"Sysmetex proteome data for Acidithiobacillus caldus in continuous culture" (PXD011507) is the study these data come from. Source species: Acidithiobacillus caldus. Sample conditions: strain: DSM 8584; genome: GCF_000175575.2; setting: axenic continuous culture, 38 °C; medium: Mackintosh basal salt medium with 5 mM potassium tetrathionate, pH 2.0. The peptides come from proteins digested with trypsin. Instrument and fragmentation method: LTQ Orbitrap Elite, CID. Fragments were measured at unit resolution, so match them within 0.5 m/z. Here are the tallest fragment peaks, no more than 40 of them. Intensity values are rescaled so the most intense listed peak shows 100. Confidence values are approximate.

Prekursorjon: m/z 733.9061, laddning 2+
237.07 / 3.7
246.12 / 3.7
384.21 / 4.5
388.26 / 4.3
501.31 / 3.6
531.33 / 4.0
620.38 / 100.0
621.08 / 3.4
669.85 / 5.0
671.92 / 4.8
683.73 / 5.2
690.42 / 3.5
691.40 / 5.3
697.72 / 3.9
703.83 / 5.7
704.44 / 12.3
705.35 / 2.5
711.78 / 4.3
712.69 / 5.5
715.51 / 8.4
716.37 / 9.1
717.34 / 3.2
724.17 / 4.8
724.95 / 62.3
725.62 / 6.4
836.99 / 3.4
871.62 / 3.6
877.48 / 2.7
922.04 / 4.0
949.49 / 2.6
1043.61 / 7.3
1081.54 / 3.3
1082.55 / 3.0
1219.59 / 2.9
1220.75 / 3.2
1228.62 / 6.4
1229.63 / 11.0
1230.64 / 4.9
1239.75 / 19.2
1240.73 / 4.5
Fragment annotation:
- y2 +AR, 246.12
- y4 +AA, 388.26
- y5 +L, 501.31
- y8 +EQI, 871.62
- y10 +GD, 1043.61
- y12 +PV, 1239.75
- y12++, 620.38
- y13++ +V, 669.85
- b9-NH3, 949.49
- precursor-H2O++, 724.95
- y12 iso1, 1240.73
Candidate sequences:
  QVPVGDEQILAAAR | 99%
Protein: Chaperone SurA (surA, A0A1E7YMV1)
Location: 429-442
Observed mass: 1465.798 Da